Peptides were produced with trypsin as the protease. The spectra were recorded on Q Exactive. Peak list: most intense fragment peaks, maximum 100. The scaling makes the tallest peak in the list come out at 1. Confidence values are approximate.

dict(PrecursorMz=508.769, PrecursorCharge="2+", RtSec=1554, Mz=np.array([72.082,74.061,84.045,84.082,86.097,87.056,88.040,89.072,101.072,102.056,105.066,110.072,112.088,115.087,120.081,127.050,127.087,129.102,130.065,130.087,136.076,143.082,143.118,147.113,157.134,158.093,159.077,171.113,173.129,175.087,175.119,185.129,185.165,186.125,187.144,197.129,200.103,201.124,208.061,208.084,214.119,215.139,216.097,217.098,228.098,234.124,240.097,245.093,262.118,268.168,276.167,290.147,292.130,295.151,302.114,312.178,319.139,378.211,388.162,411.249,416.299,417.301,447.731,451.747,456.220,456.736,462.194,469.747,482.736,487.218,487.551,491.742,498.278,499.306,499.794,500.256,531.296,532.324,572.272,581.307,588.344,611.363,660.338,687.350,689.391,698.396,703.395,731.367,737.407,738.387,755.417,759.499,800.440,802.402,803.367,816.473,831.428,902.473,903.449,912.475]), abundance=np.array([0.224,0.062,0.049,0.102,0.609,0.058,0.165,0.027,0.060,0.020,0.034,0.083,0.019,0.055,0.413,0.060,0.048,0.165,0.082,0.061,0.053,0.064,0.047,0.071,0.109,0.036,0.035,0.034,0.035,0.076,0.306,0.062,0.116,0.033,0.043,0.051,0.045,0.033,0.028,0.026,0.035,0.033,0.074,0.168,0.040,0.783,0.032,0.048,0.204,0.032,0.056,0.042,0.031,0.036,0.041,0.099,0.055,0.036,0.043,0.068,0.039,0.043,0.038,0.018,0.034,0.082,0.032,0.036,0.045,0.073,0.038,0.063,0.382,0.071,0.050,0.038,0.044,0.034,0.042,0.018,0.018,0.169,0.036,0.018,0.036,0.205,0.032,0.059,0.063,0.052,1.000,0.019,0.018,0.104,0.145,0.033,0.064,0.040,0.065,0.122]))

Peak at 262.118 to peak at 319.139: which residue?
The spacing comes out at 57.021. That corresponds to glycine (G), residue mass 57.021.

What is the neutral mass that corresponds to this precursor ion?
The expression (m/z − 1.00728) × 2 evaluates to 1015.523 Da.

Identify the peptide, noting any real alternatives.
NFGSISVHR
Est. probability: 0.99

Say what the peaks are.
72.082 imm(V), 86.097 imm(L/I), 87.056 a1, 110.072 imm(H), 112.088 imm(R-NH3), 120.081 imm(F), 158.093 y1-NH3, 173.129 internal-SI-CO, 175.119 y1, 201.124 internal-SI, 234.124 a2, 245.093 b2-NH3, 262.118 b2, 292.130 internal-FGS, 295.151 y2-NH3, 302.114 b3-NH3, 312.178 y2, 319.139 b3, 378.211 y7 2+, 388.162 b4-H2O, 411.249 y3, 451.747 y8 2+, 498.278 y4, 500.256 p-NH3 2+, 611.363 y5, 687.350 b7-H2O, 698.396 y6, 737.407 y7-H2O, 738.387 y7-NH3, 755.417 y7, 902.473 y8

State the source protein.
Type II secretion system protein E (VL15_19655, A0A0J5WKA1, Burkholderia cepacia), residues 67 to 75 (shared; other genes: 3).

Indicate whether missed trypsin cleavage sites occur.
Missed cleavages: none.

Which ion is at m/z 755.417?
The ion y7 gives the peak at m/z 755.417; it corresponds to the last 7 residues (GSISVHR), charge 1+.

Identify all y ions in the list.
y1, y2, y3, y4, y5, y6, y7 and y8.